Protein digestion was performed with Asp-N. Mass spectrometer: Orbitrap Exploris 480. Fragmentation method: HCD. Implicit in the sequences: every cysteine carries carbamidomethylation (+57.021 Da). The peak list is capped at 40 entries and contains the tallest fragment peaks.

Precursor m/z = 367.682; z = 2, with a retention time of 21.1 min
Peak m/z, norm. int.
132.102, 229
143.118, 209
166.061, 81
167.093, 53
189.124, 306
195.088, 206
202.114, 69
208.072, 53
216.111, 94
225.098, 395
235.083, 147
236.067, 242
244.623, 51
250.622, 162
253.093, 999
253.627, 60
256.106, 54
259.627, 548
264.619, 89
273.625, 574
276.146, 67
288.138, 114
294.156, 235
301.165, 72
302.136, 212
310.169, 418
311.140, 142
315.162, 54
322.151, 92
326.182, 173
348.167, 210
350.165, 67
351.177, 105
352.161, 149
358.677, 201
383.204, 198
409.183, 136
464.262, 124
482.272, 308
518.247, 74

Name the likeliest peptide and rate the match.
- DHVGHGL (99%)

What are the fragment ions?
- 253.093: b(2)
- 273.625: b(5)++
- 310.169: y(6)++
- 225.098: a(2)
- 482.272: y(5)
- 189.124: y(2)
- 294.156: int. HVG
- 132.102: y(1)
- 302.136: b(6)++
- 195.088: int. GH
- 358.677: precursor-H2O++
- 383.204: y(4)
- 326.182: y(3)
- 352.161: b(3)
- 235.083: b(2)-H2O
- 409.183: b(4)
- 351.177: int. VGHG
- 264.619: b(5)-H2O++
- 167.093: int. GH-CO

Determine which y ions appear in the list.
y1, y2, y3, y4, y5 and y6.

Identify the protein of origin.
Uncharacterized protein LOC113496134 (LOC113496134, A0A7E5VRY9), residues 590 to 596.

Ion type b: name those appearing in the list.
b2, b3, b4, b5 and b6.

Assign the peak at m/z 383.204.
It is y(4) at m/z 383.204: the last 4 residues (GHGL), charge 1+.